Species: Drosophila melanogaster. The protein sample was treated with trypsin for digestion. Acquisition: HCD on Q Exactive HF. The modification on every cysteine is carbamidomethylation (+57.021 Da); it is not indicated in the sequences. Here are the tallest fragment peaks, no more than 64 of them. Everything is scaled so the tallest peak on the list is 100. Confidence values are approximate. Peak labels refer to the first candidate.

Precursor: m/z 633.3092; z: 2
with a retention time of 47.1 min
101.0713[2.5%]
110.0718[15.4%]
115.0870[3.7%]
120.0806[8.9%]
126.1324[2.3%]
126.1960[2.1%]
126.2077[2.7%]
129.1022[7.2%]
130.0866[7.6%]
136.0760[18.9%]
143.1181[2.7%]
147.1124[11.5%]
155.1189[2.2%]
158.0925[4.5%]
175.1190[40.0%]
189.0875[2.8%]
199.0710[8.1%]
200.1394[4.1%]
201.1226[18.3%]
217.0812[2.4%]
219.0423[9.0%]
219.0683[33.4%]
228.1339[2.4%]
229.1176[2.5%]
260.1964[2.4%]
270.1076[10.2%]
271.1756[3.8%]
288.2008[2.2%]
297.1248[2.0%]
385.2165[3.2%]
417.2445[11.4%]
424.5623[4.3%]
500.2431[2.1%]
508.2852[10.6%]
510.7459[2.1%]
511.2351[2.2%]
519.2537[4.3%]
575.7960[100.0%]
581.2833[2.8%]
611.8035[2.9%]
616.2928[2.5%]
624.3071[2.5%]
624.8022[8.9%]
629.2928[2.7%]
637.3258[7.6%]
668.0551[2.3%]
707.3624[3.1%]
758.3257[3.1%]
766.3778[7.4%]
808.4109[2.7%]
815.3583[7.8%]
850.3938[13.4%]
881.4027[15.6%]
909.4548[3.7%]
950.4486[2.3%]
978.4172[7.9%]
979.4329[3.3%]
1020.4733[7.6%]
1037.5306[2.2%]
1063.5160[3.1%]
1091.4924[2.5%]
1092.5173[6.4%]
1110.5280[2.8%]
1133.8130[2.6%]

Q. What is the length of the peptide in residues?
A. A total of 10 residues.

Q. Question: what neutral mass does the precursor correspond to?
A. In daltons, 1264.604, from (m/z − 1.00728) × 2.

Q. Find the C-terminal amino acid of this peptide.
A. Arginine, written R.

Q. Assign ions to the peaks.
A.
175.12 y1
288.20 y2
508.29 y4
637.33 y5
766.38 y6
881.40 y7
519.25 y8 2+
575.80 y9 2+
229.12 b2
385.22 b3
500.24 b4
629.29 b5
758.33 b6
815.36 b7
978.42 b8
1091.49 b9
158.09 y1-NH3
271.18 y2-NH3
1020.47 y8-NH3
510.75 y8-NH3 2+
201.12 a2
624.31 p-H2O 2+
624.80 p-NH3 2+
136.08 imm Y

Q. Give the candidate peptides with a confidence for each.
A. {"DLRDEEGYLR": 0.99}

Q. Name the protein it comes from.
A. Flotillin-1 (Flo1, O61491), residues 156 to 165.

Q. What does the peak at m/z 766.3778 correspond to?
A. You are looking at y6 at m/z 766.3778, which corresponds to the last 6 residues (EEGYLR), charge 1+.

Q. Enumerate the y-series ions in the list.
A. y1, y2, y4, y5, y6, y7, y8 and y9.

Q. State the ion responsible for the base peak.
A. The m/z 575.7960 peak is y9 2+, meaning the last 9 residues (LRDEEGYLR), charge 2+.